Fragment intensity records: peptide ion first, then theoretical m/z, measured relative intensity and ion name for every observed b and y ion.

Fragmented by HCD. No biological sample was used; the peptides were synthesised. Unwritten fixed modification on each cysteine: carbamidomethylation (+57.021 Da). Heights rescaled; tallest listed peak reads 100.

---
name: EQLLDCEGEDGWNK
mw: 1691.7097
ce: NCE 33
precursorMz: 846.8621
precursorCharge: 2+
mz_array: [147.1128, 258.1085, 261.1557, 371.1925, 447.2350, 484.2766, 504.2565, 619.2834, 748.3260, 805.3475, 934.3901, 1094.4208, 1209.4478, 1322.5317, 1435.6158]
intensity_array: [14, 100, 36, 39, 14, 3, 56, 24, 6, 47, 17, 41, 75, 42, 21]
assignment: ["y1", "b2", "y2", "b3", "y3", "b4", "y4", "y5", "y6", "y7", "y8", "y9", "y10", "y11", "y12"]

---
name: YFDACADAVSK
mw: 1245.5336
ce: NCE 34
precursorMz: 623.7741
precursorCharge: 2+
mz_array: [147.1128, 234.1448, 311.1390, 333.2133, 404.2504, 426.1660, 519.2773, 590.3144, 750.3451, 821.3822, 936.4091, 1083.4775]
intensity_array: [16, 29, 21, 13, 23, 33, 14, 24, 32, 39, 100, 30]
assignment: ["y1", "y2", "b2", "y3", "y4", "b3", "y5", "y6", "y7", "y8", "y9", "y10"]

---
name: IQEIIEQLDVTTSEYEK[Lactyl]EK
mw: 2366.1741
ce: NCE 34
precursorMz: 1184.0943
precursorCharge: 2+
mz_array: [147.1128, 242.1499, 276.1554, 371.1925, 476.2715, 484.2766, 597.3607, 605.3141, 726.4033, 768.3774, 854.4618, 897.4200, 967.5459, 984.4520, 1082.5729, 1085.4998, 1181.6412, 1186.5474, 1282.6890, 1285.6158, 1400.6427, 1513.7268, 1641.7854, 1770.8280, 1883.9120, 1996.9961]
intensity_array: [3, 46, 2, 100, 26, 39, 10, 15, 8, 20, 6, 9, 2, 16, 3, 21, 3, 33, 3, 12, 24, 18, 7, 12, 7, 3]
assignment: ["y1", "b2", "y2", "b3", "y3", "b4", "b5", "y4", "b6", "y5", "b7", "y6", "b8", "y7", "b9", "y8", "b10", "y9", "b11", "y10", "y11", "y12", "y13", "y14", "y15", "y16"]

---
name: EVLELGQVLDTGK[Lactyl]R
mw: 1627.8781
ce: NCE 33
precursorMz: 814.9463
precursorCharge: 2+
mz_array: [175.1190, 229.1183, 342.2024, 375.2350, 432.2565, 471.2449, 533.3042, 584.3290, 648.3311, 761.4152, 769.4091, 860.4836, 981.5615, 988.5422, 1045.5636, 1158.6477, 1287.6903, 1400.7744]
intensity_array: [17, 42, 17, 2, 7, 16, 35, 2, 22, 39, 2, 28, 3, 15, 100, 49, 23, 8]
assignment: ["y1", "b2", "b3", "y2", "y3", "b4", "y4", "b5", "y5", "y6", "b7", "y7", "b9", "y8", "y9", "y10", "y11", "y12"]

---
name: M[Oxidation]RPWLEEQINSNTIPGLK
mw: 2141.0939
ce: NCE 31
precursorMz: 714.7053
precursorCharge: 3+
mz_array: [147.1128, 159.1128, 260.1969, 294.1416, 317.2183, 350.6836, 414.2711, 415.2049, 415.2425, 472.2640, 479.7262, 527.3552, 543.7555, 587.2759, 600.2975, 628.4028, 657.3566, 700.3599, 700.8350, 742.4457, 829.4025, 913.4487, 943.5208, 958.4451, 1056.6047, 1086.5037, 1184.6633, 1199.5878, 1442.7485, 1555.8326, 1615.7533]
intensity_array: [24, 9, 5, 1, 9, 1, 100, 5, 1, 8, 16, 2, 12, 20, 4, 11, 14, 24, 2, 7, 50, 1, 21, 24, 5, 30, 1, 10, 2, 1, 1]
assignment: ["y1", "y3^2", "y2", "b4^2", "y3", "b5^2", "y4", "b6^2", "y8^2", "y9^2", "b7^2", "y5", "b8^2", "b4", "b9^2", "y6", "y12^2", "b5", "b11^2", "y7", "b6", "b15^2", "y9", "b7", "y10", "b8", "y11", "b9", "y13", "y14", "b13"]

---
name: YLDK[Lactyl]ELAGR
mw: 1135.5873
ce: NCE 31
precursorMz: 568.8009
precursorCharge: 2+
mz_array: [175.1190, 232.1404, 277.1547, 303.1775, 373.2138, 392.1816, 416.2616, 453.2344, 487.2693, 545.3042, 721.3403, 745.4203, 834.4244, 860.4472, 973.5313]
intensity_array: [29, 14, 17, 14, 9, 6, 17, 2, 4, 24, 2, 25, 1, 100, 16]
assignment: ["y1", "y2", "b2", "y3", "y6^2", "b3", "y4", "b7^2", "y8^2", "y5", "b5", "y6", "b6", "y7", "y8"]

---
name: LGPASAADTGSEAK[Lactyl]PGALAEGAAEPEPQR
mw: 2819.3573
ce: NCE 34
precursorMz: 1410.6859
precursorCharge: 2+
mz_array: [175.1190, 400.2303, 626.3256, 755.3682, 826.4053, 897.4424, 954.4639, 1083.5065, 1154.5437, 1267.6277, 1328.6328, 1492.7390, 1692.8551, 1763.8922]
intensity_array: [4, 23, 47, 7, 7, 4, 16, 9, 12, 8, 5, 100, 12, 7]
assignment: ["y1", "y3", "y5", "y6", "y7", "y8", "y9", "y10", "y11", "y12", "b14", "y15", "y16", "y17"]

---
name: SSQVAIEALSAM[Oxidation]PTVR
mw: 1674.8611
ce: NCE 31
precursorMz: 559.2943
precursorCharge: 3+
mz_array: [175.0713, 175.1190, 236.6475, 274.1874, 303.1299, 310.1653, 345.6838, 375.2350, 389.1998, 402.1983, 472.2878, 473.2354, 586.3195, 619.3232, 690.3604, 715.3621, 777.3923, 786.3992, 899.4833, 1057.5524, 1090.5562]
intensity_array: [9, 100, 1, 2, 29, 10, 1, 8, 3, 8, 54, 18, 6, 19, 19, 4, 42, 6, 19, 1, 4]
assignment: ["b2", "y1", "y4^2", "y2", "b3", "y5^2", "y6^2", "y3", "y7^2", "b4", "y4", "b5", "b6", "y5", "y6", "b7", "y7", "b8", "b9", "b11", "y10"]

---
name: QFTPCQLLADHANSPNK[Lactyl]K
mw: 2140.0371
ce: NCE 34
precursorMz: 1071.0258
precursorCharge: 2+
mz_array: [147.1128, 276.1343, 347.2289, 377.1819, 558.3246, 645.3566, 759.3995, 830.4366, 967.4955, 1082.5225, 1153.5596, 1266.6437, 1379.7278]
intensity_array: [50, 71, 50, 57, 100, 64, 44, 47, 84, 46, 90, 68, 24]
assignment: ["y1", "b2", "y2", "b3", "y4", "y5", "y6", "y7", "y8", "y9", "y10", "y11", "y12"]

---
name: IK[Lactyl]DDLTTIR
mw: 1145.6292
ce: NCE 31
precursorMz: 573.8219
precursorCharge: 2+
mz_array: [175.1190, 288.2030, 314.2074, 389.2507, 417.2218, 429.2344, 490.2984, 517.2798, 603.3824, 657.3454, 718.4094, 833.4363, 1033.5524]
intensity_array: [26, 8, 26, 6, 1, 6, 13, 15, 16, 2, 27, 100, 36]
assignment: ["y1", "y2", "b2", "y3", "y7^2", "b3", "y4", "y8^2", "y5", "b5", "y6", "y7", "y8"]

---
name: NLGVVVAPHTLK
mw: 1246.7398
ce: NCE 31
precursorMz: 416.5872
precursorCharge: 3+
mz_array: [147.1128, 228.1343, 260.1969, 285.1557, 298.1818, 333.7003, 383.2345, 432.7687, 482.3029, 483.2926, 510.8137, 582.3610, 595.3562, 653.3981, 666.3933, 765.4617, 864.5302]
intensity_array: [100, 50, 54, 11, 24, 20, 8, 16, 6, 3, 8, 1, 86, 1, 72, 49, 13]
assignment: ["y1", "b2", "y2", "b3", "y5^2", "y6^2", "y7^2", "y8^2", "y9^2", "b5", "y10^2", "b6", "y5", "b7", "y6", "y7", "y8"]